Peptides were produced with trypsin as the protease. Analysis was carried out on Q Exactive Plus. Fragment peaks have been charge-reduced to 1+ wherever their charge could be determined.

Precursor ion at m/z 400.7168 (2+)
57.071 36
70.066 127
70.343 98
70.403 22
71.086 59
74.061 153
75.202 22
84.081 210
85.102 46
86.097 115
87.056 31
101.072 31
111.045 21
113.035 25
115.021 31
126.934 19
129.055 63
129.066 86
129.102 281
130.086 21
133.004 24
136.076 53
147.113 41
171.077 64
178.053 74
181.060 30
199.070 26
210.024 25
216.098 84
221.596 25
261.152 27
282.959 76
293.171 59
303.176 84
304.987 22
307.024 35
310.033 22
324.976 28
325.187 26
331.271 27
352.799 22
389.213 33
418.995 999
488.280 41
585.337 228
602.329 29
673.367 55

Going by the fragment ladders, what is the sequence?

Precursor m/z = 400.7168, charge = 2+, neutral mass = 799.419 Da.

y ladder, starting at 19.018 for water plus a proton, read from the C-terminus:
y1 147.113: +128.095 = K
y2 261.152: +114.039 = N
y3 389.213: +128.061 = Q
y4 488.280: +99.067 = V
y5 585.337: +97.057 = P
Subtracting the last y ion from MH+: 215.09 = possibly N + T, or Q + S

These steps get as far as [215.09 Da]PVQNK, leaving the gaps open.

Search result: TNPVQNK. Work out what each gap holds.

TN accounts for the 215.09 gap (calc. 215.091).
Peptide mass: 799.419 Da (calculated).

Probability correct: 99%
Annotated peaks: y1 147.113; y2 261.152; y3 389.213; y4 488.280; y5 585.337; y5^2+ 293.171; b2 216.098; y1-18 129.102; y1-17 130.086; b2-17 199.070; a1 74.061; internal PVQ 325.187; imm(P) 70.066; imm(K-17) 84.081; imm(N) 87.056; imm(Q) 101.072